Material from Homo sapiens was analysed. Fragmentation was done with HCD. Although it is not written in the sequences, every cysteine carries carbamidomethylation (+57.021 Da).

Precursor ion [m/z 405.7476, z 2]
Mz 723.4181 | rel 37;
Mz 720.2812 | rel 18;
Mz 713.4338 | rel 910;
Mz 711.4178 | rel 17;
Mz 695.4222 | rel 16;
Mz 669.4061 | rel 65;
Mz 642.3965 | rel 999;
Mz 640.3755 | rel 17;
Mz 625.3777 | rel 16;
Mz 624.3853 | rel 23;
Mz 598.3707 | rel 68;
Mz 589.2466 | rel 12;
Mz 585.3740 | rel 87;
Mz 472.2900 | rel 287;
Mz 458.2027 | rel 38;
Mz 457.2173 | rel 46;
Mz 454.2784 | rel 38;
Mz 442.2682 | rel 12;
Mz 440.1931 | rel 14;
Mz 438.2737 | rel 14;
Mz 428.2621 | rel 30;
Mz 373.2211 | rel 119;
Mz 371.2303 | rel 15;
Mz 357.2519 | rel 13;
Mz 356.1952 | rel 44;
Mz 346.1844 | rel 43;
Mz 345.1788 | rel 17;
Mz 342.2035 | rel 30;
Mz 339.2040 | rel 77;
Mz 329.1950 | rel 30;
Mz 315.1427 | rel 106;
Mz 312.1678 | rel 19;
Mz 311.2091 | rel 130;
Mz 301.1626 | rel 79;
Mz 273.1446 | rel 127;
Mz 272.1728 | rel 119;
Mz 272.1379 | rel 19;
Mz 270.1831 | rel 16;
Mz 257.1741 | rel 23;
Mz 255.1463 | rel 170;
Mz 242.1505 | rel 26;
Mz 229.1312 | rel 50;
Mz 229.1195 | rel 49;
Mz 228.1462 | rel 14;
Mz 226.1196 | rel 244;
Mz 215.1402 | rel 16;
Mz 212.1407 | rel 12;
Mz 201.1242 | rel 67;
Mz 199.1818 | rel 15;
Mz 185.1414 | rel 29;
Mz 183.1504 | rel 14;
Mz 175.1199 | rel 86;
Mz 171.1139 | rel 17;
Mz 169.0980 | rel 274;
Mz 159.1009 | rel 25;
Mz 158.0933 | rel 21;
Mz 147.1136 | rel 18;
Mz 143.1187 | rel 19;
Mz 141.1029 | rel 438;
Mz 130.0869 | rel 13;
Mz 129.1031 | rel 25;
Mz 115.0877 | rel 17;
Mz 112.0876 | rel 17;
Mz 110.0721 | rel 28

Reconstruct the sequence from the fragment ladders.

The precursor ion (m/z 405.7476, charge 2+) has a neutral mass of 809.481 Da.

y series read C-terminus first; origin at water plus a proton (19.018):
y1 175.1199: +156.1021 = R
y2 272.1728: +97.0529 = P
y3 373.2211: +101.0483 = T
y4 472.2900: +99.0689 = V
y5 585.3740: +113.0840 = L/I
y6 642.3965: +57.0225 = G
y7 713.4338: +71.0373 = A
Going from the last y ion to the whole peptide (MH+): 97.05 = P

b ions read from the N-terminal end; the starting point is a proton (1.007):
b2 169.0980: +168.0907 = tentatively A + P, order unknown
b3 226.1196: +57.0216 = G
b4 339.2040: +113.0844 = L/I
b5 438.2737: +99.0697 = V
From the last b ion up to MH+ less water: 354.20 = a gap, left open

The matching peptide is PAGLVTPR; 809.476 Da is its calculated mass. Telling L from I takes more than these masses.

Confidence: 0.99
Annotated peaks: y1 175.12, y2 272.17, y3 373.22, y4 472.29, y5 585.37, y6 642.40, y7 713.43, b2 169.10, b3 226.12, b4 339.20, b5 438.27, y1-NH3 158.09, y2-NH3 255.15, y3-NH3 356.20, y4-H2O 454.28, y6-H2O 624.39, y7-H2O 695.42, a2 141.10, a4 311.21, GL-CO internal 143.12, GL internal 171.11, VT internal 201.12, AGL internal 242.15, GLV internal 270.18, GLVT internal 371.23, imm R-NH3 112.09